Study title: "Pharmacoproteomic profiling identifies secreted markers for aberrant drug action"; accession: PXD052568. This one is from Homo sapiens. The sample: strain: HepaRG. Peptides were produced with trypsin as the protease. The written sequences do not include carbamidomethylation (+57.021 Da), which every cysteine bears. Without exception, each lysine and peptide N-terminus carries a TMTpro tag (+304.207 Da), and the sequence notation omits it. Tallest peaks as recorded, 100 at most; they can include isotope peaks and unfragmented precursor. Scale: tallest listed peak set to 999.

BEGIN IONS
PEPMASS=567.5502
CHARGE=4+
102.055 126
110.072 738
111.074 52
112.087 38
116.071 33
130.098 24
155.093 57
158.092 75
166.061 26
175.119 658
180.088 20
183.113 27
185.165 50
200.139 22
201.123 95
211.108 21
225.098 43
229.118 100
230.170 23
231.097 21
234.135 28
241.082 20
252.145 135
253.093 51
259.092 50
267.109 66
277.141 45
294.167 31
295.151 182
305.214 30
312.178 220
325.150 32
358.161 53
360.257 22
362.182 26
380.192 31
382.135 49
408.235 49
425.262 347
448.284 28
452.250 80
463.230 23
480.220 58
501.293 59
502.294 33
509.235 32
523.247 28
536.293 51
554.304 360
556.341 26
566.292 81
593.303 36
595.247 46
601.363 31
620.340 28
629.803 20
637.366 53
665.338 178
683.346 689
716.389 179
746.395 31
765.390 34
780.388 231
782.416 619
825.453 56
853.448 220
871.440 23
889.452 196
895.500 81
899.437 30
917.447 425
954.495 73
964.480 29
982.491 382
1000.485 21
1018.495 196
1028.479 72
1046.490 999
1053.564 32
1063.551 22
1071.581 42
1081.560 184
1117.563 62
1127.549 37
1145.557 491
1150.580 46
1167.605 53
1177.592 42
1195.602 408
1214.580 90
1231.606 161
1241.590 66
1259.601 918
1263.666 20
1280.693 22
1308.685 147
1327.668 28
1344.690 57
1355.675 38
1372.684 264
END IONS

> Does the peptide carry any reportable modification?
Yes, modified as follows: oxidation on M1.

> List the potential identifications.
M(ox)NVDHEVNLLVEEIHR
Est. probability: 99%
Next best: none

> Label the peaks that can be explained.
  175.119 y1
  312.178 y2
  425.262 y3
  554.304 y4
  683.346 y5
  782.416 y6
  895.500 y7
  452.250 b1
  780.388 b4
  917.447 b5
  1046.490 b6
  1145.557 b7
  1259.601 b8
  1372.684 b9
  158.092 y1-NH3
  294.167 y2-H2O
  295.151 y2-NH3
  408.235 y3-NH3
  536.293 y4-H2O
  665.338 y5-H2O
  765.390 y6-NH3
  502.294 b2-CH4SO
  601.363 b3-CH4SO
  716.389 b4-CH4SO
  853.448 b5-CH4SO
  899.437 b5-H2O
  982.491 b6-CH4SO
  1028.479 b6-H2O
  1081.560 b7-CH4SO
  1127.549 b7-H2O
  1195.602 b8-CH4SO
  1241.590 b8-H2O
  1308.685 b9-CH4SO
  637.366 a3
  889.452 a5
  1018.495 a6
  1117.563 a7
  1231.606 a8
  1344.690 a9
  201.123 int EV-CO
  211.108 int EV-H2O
  225.098 int DH-CO
  229.118 int EV
  231.097 int EE-CO
  241.082 int EE-H2O
  253.093 int DH
  259.092 int EE
  267.109 int HE
  358.161 int VEE
  362.182 int EIH-H2O
  380.192 int EIH
  382.135 int DHE
  480.220 int HEVN
  509.235 int EEIH
  102.055 Imm-E
  110.072 Imm-H
  112.087 Imm-R-NH3
  305.214 whole tag
  111.074 Imm-H M+1

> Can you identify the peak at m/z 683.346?
m/z 683.346: y5, the last 5 residues (EEIHR), charge 1+.

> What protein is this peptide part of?
Costars family protein ABRACL (ABRACL, Q9P1F3), residues 1 to 16.

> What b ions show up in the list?
b1, b4, b5, b6, b7, b8 and b9.